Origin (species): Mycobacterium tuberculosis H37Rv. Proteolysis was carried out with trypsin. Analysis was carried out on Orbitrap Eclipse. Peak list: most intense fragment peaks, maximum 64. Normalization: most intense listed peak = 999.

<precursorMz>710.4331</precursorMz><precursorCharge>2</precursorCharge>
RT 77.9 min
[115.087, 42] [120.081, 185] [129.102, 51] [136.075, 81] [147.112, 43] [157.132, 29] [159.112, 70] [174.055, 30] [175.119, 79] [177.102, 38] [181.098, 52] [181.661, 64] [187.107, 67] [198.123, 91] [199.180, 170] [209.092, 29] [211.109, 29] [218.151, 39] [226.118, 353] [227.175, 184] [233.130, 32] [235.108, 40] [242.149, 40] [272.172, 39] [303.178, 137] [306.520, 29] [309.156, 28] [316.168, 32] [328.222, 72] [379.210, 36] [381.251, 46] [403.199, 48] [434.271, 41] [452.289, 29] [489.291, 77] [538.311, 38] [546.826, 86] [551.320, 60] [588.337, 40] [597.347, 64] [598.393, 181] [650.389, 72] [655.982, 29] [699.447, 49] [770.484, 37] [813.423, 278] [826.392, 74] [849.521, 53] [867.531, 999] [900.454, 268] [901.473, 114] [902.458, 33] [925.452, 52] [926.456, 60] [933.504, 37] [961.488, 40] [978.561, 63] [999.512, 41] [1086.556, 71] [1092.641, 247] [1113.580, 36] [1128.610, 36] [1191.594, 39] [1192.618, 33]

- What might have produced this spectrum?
  LLTPQPATPLAVAK
Confidence: 99%

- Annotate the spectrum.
  129.102 y1-H2O, 147.112 y1, 198.123 int. PQ-CO, 199.180 a2, 218.151 y2, 226.118 int. PQ, 227.175 b2, 242.149 int. AVA, 328.222 b3, 381.251 int. PLAV, 434.271 y9++, 452.289 int. PLAVA, 489.291 y10-H2O++, 538.311 y11-NH3++, 546.826 y11++, 551.320 int. PATPLA, 588.337 y12-H2O++, 597.347 y12++, 598.393 y6, 650.389 b6, 699.447 y7, 770.484 y8, 849.521 y9-H2O, 867.531 y9, 978.561 y10-NH3, 1092.641 y11

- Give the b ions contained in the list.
  b2, b3 and b6.

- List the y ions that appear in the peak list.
  y1, y2, y6, y7, y8, y9, y11 and y12.